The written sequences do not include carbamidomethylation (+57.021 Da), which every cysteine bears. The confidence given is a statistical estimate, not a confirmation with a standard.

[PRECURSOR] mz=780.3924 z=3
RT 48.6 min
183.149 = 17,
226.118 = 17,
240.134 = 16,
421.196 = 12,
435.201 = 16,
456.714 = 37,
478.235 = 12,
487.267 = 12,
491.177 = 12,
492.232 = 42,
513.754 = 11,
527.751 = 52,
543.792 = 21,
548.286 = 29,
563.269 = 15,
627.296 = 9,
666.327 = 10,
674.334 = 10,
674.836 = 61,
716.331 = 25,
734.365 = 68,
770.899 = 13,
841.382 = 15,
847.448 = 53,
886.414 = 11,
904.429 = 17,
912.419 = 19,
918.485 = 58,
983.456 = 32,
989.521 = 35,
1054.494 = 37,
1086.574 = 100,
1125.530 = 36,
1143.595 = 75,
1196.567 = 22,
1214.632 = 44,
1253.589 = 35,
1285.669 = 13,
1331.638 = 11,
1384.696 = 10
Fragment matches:
- 226.118: internal AGP
- 240.134: internal PAA
- 421.196: b8 2+
- 435.201: y3
- 456.714: b9 2+
- 492.232: b10 2+
- 527.751: b11 2+
- 543.792: y9 2+
- 548.286: y4
- 563.269: b12 2+
- 627.296: b14 2+
- 734.365: y5
- 841.382: b8
- 847.448: y6
- 912.419: b9
- 918.485: y7
- 983.456: b10
- 989.521: y8
- 1054.494: b11
- 1086.574: y9
- 1125.530: b12
- 1143.595: y10
- 1196.567: b13
- 1214.632: y11
- 1253.589: b14
- 1285.669: y12
Candidate: PSDYAHGLAAAAAGPAALWLMER
Probability correct: 99%
Formula: C105H159N29O30S | Intensity explained: 80% | Backbone bonds with an ion: 13 of 22 | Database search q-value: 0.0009 | Protein: NADH-ubiquinone oxidoreductase-like protein (CTHT_0011100, G0S0S8) | Residues: 38-60 | Taxon: Chaetomium thermophilum

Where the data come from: Sample: Thermochaetoides thermophila. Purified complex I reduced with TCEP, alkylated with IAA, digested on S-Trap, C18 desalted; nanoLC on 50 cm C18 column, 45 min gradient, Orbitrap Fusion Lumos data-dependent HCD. The sample: material: purified mitochondrial complex I. Digestion of the proteins employed trypsin. Fragmentation: HCD; instrument: Orbitrap Fusion Lumos.